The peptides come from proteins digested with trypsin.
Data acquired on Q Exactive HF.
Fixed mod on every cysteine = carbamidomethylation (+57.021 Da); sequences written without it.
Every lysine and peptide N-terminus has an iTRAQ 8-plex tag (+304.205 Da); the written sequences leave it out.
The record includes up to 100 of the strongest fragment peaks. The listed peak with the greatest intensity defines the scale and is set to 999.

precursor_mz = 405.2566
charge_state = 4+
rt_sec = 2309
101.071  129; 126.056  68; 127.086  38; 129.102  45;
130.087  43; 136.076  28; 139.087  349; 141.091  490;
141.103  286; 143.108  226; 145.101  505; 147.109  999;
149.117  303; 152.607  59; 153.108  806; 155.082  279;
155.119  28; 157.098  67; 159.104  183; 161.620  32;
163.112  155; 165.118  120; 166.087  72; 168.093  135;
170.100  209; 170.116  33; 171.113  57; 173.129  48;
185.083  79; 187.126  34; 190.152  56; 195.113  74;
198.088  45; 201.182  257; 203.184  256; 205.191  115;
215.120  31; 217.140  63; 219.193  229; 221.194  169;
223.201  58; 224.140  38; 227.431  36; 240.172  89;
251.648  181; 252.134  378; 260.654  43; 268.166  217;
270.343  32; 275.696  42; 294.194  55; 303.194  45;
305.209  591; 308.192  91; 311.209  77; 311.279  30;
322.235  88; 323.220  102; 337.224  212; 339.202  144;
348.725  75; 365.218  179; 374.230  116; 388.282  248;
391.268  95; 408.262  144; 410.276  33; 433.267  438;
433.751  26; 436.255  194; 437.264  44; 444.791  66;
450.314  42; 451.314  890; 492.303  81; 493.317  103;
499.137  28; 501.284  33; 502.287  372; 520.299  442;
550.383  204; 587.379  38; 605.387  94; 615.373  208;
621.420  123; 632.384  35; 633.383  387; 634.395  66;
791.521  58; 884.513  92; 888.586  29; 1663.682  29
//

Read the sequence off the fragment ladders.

The precursor at m/z 405.2566, charge 4+, has a neutral mass of 1616.997 Da.

Stepping through the y ions from the C-terminus, beginning from water plus a proton (19.018):
y1 451.314: +432.296 = K(+304.21)
y2 550.383: +99.069 = V
y3 621.420: +71.037 = A
y5 791.521: +170.101 = perhaps A + V, or G + L/I (order unknown)
y6 888.586: +97.065 = P
Between the last y ion and the whole peptide (MH+): 729.42 = a stretch that the mass alone does not identify

b ions: N-terminus first, starting mass one proton (1.007):
b1 433.267: +432.260 = Q with the terminal +304.21
b2 520.299: +87.032 = S
b3 633.383: +113.084 = L/I
b(n) 884.513: +251.130 = a stretch that the mass alone does not identify

Given the precursor mass, the b ion at 633.383 and the y ion at 888.586 break bonds that are 97.04 apart: P
Given the precursor mass, the b ion at 884.513 and the y ion at 791.521 break bonds that are 57.02 apart: G
Given the precursor mass, the b ion at 884.513 and the y ion at 621.420 break bonds that are 113.08 apart: L/I

The peptide assignment is QSLPPGLAVK, for which the calculated mass is 1617.008 Da. The ladders do not distinguish L from I.

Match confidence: 0.99
Annotated peaks: 451.314 -> y_1 | 550.383 -> y_2 | 275.696 -> y_2++ | 621.420 -> y_3 | 311.209 -> y_3++ | 791.521 -> y_5 | 888.586 -> y_6 | 444.791 -> y_6++ | 493.317 -> y_7++ | 433.267 -> b_1 | 520.299 -> b_2 | 633.383 -> b_3 | 884.513 -> b_6 | 502.287 -> b_2-H2O | 615.373 -> b_3-H2O | 492.303 -> a_2 | 605.387 -> a_3 | 252.134 -> int PPG | 268.166 -> int PGL | 308.192 -> int LPP | 339.202 -> int PGLA | 365.218 -> int LPPG | 436.255 -> int PPGLA | 101.071 -> imm Q | 305.209 -> cleaved tag